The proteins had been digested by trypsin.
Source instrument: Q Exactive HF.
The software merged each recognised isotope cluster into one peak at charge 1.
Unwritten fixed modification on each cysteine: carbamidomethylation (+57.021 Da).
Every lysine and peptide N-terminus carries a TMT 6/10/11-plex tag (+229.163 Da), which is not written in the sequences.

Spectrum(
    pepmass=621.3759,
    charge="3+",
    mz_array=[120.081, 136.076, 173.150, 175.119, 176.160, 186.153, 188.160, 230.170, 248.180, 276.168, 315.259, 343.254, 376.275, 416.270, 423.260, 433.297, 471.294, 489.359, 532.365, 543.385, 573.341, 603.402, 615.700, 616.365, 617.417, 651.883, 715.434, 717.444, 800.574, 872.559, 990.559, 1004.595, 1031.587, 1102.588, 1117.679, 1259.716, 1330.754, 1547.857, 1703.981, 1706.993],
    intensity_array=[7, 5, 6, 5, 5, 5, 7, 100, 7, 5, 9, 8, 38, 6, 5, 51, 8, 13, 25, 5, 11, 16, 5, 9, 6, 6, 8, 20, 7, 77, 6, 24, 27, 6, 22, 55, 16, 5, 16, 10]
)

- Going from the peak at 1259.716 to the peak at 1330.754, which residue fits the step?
  Between the peaks lies a gap of 71.038, matching alanine (A), for which the residue mass is 71.037.

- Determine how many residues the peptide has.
  11 amino acid residues.

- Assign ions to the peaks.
  376.275 y1 +K | 433.297 y2 +G | 532.365 y3 +V | 603.402 y4 +A | 717.444 y5 +N | 990.559 y7 +CL | 343.254 b1 +I | 872.559 b4 +KGD | 573.341 b6(2+) +CL | 1259.716 b7 +N | 1330.754 b8 +A | 416.270 y2-NH3 | 315.259 a1 | 615.700 precursor-NH3(3+) | 230.170 whole tag

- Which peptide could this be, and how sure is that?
  1. IKGDCLNAVGK [99%]

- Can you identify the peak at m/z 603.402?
  The identity of the m/z 603.402 peak is y4: the last 4 residues (AVGK), charge 1+.

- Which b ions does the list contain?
  b1, b4, b6, b7 and b8.

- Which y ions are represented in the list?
  y1, y2, y3, y4, y5 and y7.

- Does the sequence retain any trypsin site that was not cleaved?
  1 in total, after K2.